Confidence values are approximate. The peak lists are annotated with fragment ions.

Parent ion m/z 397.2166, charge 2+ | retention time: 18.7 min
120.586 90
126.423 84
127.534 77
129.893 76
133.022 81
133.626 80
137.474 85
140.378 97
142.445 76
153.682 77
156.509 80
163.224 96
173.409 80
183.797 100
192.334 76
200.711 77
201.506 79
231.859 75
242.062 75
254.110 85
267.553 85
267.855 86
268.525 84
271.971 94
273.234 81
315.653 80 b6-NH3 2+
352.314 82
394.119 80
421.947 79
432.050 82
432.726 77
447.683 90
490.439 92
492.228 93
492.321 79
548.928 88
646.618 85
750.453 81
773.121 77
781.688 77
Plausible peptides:
- M[+15.9949]NISGKK (prob. 60%)

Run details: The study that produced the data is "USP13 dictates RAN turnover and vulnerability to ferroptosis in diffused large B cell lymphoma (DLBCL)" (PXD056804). The material is from Homo sapiens. Recorded for this sample: strain: HEK293T; material: cells; genotype: USP13 overexpression; medium: DMEM with 10% fetal bovine serum; time: 48 h after transfection. The enzyme used for digestion was trypsin. Fragmentation by HCD; spectra measured on Q Exactive.